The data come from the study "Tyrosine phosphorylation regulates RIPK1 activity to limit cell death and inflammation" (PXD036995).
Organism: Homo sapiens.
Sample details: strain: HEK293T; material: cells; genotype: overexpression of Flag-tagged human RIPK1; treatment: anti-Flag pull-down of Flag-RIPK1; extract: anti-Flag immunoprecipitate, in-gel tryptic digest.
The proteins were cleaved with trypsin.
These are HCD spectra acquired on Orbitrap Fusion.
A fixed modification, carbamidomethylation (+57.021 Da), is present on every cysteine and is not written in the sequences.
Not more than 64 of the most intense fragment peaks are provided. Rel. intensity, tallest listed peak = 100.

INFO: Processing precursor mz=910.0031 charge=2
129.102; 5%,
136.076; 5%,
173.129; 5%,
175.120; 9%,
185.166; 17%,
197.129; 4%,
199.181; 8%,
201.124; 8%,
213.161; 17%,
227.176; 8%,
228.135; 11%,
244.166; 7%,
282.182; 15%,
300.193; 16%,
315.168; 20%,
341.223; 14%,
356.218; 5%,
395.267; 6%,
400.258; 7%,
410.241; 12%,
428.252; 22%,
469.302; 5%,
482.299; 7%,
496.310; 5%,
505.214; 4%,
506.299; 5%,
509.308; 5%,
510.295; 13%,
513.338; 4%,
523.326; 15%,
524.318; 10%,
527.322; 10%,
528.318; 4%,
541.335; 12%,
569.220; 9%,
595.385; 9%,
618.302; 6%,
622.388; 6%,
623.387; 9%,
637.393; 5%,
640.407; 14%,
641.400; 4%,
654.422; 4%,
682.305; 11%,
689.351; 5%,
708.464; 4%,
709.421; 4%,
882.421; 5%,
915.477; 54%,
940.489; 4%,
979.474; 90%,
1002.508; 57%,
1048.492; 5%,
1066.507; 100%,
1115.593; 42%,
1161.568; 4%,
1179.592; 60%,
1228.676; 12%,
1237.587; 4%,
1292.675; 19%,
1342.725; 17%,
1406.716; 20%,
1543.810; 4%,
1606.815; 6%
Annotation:
int SL-CO 173.13
y1 175.12
a2 185.17
int LL-CO 199.18
int SL 201.12
b2 213.16
int LL 227.18
int LN 228.14
b3-H2O 282.18
b3 300.19
int SLN 315.17
b4-H2O 395.27
int SLNL 428.25
b5-H2O 509.31
b5-NH3 510.30
b5 527.32
y4 569.22
y5-CH4SO 618.30
b6 640.41
y5 682.31
y7 882.42
y8-CH4SO 915.48
y8 979.47
y9-CH4SO 1002.51
y9-H2O 1048.49
y9 1066.51
y10-CH4SO 1115.59
y10 1179.59
y11-CH4SO 1228.68
y11 1292.68
y12-CH4SO 1342.73
y12 1406.72
ID: LVSLNLLSPTVLSM[+15.9949]CR
Certainty: 99%
Mods: oxidation on M14
Precursor mass error: +9.5 ppm
Bond coverage: 11 of 15
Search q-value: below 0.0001
Species: Homo sapiens
Neutral mass: 1817.992 Da
Order not shown by the fragments: L1-V2, T10-V11, S13-C15